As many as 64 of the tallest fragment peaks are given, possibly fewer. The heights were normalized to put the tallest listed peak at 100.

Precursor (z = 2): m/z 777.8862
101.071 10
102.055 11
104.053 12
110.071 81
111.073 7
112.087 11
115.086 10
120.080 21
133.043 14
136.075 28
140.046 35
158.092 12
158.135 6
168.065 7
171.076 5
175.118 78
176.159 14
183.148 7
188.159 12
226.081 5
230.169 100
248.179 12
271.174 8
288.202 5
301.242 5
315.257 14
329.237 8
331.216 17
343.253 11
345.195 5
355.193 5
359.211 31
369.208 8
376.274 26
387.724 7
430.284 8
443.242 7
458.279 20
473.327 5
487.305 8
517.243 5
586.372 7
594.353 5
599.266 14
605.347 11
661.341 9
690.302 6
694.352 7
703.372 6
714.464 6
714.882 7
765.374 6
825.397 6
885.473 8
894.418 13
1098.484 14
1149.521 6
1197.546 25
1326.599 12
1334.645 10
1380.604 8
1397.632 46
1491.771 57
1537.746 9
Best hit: [TMT6plex]-EVFC[Carbamidomethyl]EMNGALR (0.99)
Calculated monoisotopic mass: 1553.7533 Da | Error: +2.9 ppm | Share of listed intensity explained: 39% | Bonds covered: 7 of 10 | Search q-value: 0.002 | From protein: Pyruvate carboxylase (NEMVEDRAFT_v1g159334, A7RIZ0) | Residues: 1034-1044 | Protein's organism: Nematostella vectensis
Labelled peaks:
| m/z | ion |
|---|---|
| 102.06 | E immonium |
| 104.05 | M immonium |
| 112.09 | R-NH3 immonium |
| 120.08 | F immonium |
| 133.04 | C(cam) immonium |
| 158.09 | y1-NH3 |
| 175.12 | y1 |
| 230.17 | cleaved tag |
| 271.17 | y2-NH3 |
| 288.20 | y2 |
| 331.22 | a1 |
| 359.21 | b1 |
| 430.28 | a2 |
| 458.28 | b2 |
| 605.35 | b3 |
| 661.34 | y6 |
| 765.37 | b4 |
| 894.42 | b5 |

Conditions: The origin of the sample is Nematostella vectensis. Sample conditions: material: decellularized mesoglea (extracellular matrix). Protease for the digest: trypsin. Acquisition instrument: Q Exactive.